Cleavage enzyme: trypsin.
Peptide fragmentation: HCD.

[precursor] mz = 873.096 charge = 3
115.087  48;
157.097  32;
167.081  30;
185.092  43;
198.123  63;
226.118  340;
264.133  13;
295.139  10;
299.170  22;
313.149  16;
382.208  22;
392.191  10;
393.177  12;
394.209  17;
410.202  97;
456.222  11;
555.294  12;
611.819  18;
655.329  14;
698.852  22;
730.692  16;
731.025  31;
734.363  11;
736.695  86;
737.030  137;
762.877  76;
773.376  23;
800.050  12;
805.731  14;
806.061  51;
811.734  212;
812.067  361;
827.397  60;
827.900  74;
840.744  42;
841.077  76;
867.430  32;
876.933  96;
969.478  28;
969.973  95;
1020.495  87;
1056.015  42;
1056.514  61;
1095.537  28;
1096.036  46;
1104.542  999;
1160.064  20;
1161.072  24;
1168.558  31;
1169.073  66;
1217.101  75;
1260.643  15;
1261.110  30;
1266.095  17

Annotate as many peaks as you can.
y11 969.478
y13++ +PR 611.819
y14++ +S 655.329
y15++ +S 698.852
y16++ +A 734.363
y17++ +G 762.877
y18++ +E 827.397
y19++ +V 876.933
y20++ +W 969.973
y21++ +T 1020.495
y22++ +A 1056.015
y23++ +P 1104.542
y24++ +Q 1168.558
y25++ +P 1217.101
y25+++ 811.734
y26+++ +S 840.744
b2 +PS 185.092
b4 +PQ 410.202
y5-NH3 456.222
y23-H2O++ 1095.537
y23-NH3++ 1096.036
y24-NH3++ 1160.064
b2-H2O 167.081
b3-H2O 264.133
b4-H2O 392.191
b4-NH3 393.177
a2 157.097
a4 382.208
precursor-NH3+++ 867.430
PQ-CO internal 198.123
PQ internal 226.118
SPQ-H2O internal 295.139
SPQ internal 313.149
PQPA internal 394.209
PATWV internal 555.294
y25+++ 13C 812.067
y18++ 13C 827.900
y26+++ 13C 841.077
y22++ 13C 1056.514

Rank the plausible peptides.
PSPQPATWVEGASSPRPPSSGAGPGSR, probability 0.99